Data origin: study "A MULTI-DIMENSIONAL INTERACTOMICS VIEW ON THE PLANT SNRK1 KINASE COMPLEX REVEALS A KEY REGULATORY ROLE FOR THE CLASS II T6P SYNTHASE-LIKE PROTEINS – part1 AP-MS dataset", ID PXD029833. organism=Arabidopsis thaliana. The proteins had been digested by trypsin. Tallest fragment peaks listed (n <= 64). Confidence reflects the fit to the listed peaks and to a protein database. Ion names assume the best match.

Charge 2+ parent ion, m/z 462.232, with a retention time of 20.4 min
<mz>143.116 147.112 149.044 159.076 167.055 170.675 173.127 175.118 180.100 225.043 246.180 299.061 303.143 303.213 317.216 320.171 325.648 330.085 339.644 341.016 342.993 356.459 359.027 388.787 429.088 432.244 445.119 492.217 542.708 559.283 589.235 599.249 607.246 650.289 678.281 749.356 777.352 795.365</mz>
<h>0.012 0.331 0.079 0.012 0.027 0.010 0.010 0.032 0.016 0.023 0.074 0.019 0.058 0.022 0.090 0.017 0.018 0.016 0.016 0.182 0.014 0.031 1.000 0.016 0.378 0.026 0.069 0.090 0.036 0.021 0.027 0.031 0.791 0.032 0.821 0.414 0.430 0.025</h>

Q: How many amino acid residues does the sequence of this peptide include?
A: Residues: 8.

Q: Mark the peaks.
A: 147.112 = y1 +K; 246.180 = y2 +V; 317.216 = y3 +A; 432.244 = y4 +D; 320.171 = b2 +YR; 492.217 = b4 +GD; 607.246 = b5 +D; 678.281 = b6 +A; 339.644 = b6²⁺; 777.352 = b7 +V; 303.143 = b2-NH3; 589.235 = b5-H2O; 650.289 = a6; 749.356 = a7

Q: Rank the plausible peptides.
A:
1. YRGDDAVK (firm, 99%)

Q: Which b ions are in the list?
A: b2, b4, b5, b6 and b7.

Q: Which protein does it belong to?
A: Ubiquitin carboxyl-terminal hydrolase 26 (AT9943_LOCUS13164, A0A7G2ESJ4), residues 476 to 483; the same sequence is also encoded elsewhere (other genes: 4).

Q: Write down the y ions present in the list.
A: y1, y2, y3 and y4.

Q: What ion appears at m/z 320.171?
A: The peak at m/z 320.171 is assigned to b2, which represents the first 2 residues (YR), charge 1+.